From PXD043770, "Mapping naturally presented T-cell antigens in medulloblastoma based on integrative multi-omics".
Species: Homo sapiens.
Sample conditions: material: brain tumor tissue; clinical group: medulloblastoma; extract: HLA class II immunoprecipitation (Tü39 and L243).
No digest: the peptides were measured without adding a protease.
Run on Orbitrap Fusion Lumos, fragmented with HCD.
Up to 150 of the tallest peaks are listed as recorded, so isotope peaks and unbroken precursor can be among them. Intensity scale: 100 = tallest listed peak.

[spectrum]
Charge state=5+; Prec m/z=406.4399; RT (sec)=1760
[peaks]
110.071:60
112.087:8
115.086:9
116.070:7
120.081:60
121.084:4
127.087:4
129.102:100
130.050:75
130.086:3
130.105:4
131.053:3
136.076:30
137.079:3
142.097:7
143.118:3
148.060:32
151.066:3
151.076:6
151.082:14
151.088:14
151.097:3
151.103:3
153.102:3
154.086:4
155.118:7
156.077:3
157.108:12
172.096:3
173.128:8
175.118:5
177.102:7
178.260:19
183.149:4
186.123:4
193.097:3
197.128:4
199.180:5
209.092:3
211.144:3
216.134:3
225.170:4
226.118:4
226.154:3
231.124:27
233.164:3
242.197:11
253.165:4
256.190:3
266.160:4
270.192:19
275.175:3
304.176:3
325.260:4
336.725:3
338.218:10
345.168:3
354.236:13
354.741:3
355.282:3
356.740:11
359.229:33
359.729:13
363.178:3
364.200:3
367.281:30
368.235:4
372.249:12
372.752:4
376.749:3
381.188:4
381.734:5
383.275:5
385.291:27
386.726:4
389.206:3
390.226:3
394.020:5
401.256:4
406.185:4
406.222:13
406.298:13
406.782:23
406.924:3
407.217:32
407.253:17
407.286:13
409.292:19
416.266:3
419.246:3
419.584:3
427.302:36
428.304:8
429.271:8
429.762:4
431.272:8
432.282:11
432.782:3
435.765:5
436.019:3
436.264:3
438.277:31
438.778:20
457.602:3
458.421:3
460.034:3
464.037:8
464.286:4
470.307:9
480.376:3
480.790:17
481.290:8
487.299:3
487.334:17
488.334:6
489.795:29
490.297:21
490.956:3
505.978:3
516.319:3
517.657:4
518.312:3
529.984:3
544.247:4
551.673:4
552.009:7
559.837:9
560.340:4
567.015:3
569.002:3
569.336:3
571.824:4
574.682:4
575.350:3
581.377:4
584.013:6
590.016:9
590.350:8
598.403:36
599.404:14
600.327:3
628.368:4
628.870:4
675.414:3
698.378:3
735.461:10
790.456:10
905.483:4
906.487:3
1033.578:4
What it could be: {"RIISKHKDLRTKGFSLE": "firm"}
Modifications: none
Molecular formula: C90H154N28O25
Calculated mass: 2027.1640 Da
Error: -0.4 ppm
Intensity explained: 35%
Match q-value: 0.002
Protein match: Calpain-1 catalytic subunit (CAPN1, P07384)
Protein positions: 572-588
Taxon: Homo sapiens
Precursor neutral mass: 2027.163 Da
Peak assignments: 110.071 (imm H); 112.087 (imm R-NH3); 120.081 (imm F); 121.084 (imm F isotope); 127.087 (b2-NH3++); 130.050 (y1-H2O); 131.053 (y1-H2O isotope); 148.060 (y1); 242.197 (a2); 253.165 (b2-NH3); 270.192 (b2); 355.282 (a3); 359.229 (b6-H2O++); 359.729 (b6-H2O++ isotope); 368.235 (b6++); 381.188 (int. HKD); 383.275 (b3); 432.282 (b7++); 432.782 (b7++ isotope); 470.307 (b4); 480.790 (b8-H2O++); 481.290 (int. SKHK); 489.795 (b8++); 490.297 (b8++ isotope); 581.377 (b5-NH3); 590.016 (b15+++); 590.350 (b15+++ isotope); 598.403 (b5); 599.404 (b5 isotope); 735.461 (b6)